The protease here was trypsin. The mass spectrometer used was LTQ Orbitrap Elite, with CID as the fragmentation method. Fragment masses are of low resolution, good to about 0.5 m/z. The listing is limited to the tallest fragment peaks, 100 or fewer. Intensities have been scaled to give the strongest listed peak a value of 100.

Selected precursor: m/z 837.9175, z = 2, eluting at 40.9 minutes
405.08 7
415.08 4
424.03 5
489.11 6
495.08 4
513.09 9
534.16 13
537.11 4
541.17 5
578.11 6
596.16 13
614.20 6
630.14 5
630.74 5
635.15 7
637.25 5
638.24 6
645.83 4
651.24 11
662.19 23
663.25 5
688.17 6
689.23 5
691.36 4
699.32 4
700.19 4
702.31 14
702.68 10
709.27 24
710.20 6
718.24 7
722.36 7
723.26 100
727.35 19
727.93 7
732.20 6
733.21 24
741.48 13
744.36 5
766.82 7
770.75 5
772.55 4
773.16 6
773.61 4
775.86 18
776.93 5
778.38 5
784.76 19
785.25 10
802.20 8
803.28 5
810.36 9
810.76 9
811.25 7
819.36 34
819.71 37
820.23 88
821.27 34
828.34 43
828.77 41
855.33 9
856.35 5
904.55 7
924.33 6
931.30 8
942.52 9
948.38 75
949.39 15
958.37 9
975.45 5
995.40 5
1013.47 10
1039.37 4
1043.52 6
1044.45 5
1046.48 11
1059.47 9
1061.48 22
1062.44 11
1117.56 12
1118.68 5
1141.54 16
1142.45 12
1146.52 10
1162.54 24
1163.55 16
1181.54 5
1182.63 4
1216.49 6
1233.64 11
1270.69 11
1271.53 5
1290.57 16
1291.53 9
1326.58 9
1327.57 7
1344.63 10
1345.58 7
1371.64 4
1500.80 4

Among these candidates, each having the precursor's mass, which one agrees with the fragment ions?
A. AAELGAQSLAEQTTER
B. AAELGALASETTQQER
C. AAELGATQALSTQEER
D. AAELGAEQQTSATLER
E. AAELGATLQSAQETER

E: AAELGATLQSAQETER. Match counts for b and y ions: 13 for A, 11 for B, 14 for C, 12 for D and 24 for E.

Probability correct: 0.99
Assignments:
405.08 y3
534.16 y4
662.19 y5
733.21 y6
820.23 y7
948.38 y8
1061.48 y9
1162.54 y10
1233.64 y11
1290.57 y12
645.83 y12²⁺
702.31 y13²⁺
766.82 y14²⁺
513.09 b6
614.20 b7
727.35 b8
855.33 b9
942.52 b10
1013.47 b11
1141.54 b12
1270.69 b13
1371.64 b14
1500.80 b15
931.30 y8-NH3
1043.52 y9-H2O
1216.49 y11-NH3
596.16 b7-H2O
709.27 b8-H2O
924.33 b10-H2O
995.40 b11-H2O
699.32 a8
828.77 precursor-H2O²⁺
663.25 y5+i
710.20 b8-H2O+i
821.27 y7+i
856.35 b9+i
949.39 y8+i
1062.44 y9+i
1142.45 b12+i
1163.55 y10+i
1271.53 b13+i
1291.53 y12+i